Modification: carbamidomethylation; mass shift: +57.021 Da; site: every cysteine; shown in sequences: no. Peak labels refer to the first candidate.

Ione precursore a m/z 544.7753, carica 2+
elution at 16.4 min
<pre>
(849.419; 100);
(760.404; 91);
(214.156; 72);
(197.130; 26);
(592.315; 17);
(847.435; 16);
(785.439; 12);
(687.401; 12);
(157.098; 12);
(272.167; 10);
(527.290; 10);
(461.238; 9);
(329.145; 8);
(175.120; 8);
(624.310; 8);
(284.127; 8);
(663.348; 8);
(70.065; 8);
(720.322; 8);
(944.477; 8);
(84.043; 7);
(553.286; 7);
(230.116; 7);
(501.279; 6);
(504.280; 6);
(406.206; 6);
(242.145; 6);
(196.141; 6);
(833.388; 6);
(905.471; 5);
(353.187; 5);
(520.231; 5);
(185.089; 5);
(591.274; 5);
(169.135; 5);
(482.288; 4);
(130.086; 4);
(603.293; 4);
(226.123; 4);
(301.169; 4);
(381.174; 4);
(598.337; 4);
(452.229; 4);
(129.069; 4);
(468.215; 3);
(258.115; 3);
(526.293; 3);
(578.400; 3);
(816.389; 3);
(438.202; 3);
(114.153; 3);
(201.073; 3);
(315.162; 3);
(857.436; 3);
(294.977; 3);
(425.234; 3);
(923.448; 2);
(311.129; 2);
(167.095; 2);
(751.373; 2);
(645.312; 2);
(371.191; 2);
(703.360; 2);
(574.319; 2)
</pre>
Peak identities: {"70.065": "Imm-P", "175.120": "y1", "301.169": "y3-H2O", "311.129": "b4-H2O", "329.145": "b4", "353.187": "PSPA internal", "406.206": "y4", "592.315": "y6", "663.348": "y7", "760.404": "y8", "847.435": "y9", "944.477": "y10"}
Call: GSPSPASVSSGR, probability 99%
Molecular formula: C43H73N15O18
Calculated monoisotopic mass: 1087.5258 Da
Precursor error: +9.4 ppm
Protein match: Serine/threonine-protein kinase A-Raf (ARAF, P10398)
Position in protein: 256-267
Taxon: Homo sapiens
Measured neutral mass: 1087.536 Da
Stretches of unproven order: G1-S2, S7-V8, S9-G11

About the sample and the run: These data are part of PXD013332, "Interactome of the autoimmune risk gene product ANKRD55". This sample is of Homo sapiens origin. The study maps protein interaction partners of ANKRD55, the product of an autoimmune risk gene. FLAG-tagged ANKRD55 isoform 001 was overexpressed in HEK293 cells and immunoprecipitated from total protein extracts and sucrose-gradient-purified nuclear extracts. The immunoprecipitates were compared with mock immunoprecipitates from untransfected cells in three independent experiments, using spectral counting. FLAG immunoprecipitation; SDS-PAGE with SYPRO Ruby staining; whole lanes cut into gel pieces; in-gel trypsin digestion; nanoAcquity UPLC with BEH130 C18 column, 60 min gradient; LTQ Orbitrap XL DDA with CID top 6; some samples TiO2 phosphopeptide enrichment. Recorded for this sample: strain: HEK293; material: cells; genotype: overexpression of FLAG-ANKRD55 isoform 001; extract: total protein extract, FLAG immunoprecipitate; method: nanoLC-MS/MS, LTQ Orbitrap XL, DDA CID. Protein cleavage by trypsin. Tandem mass spectra were obtained by CID.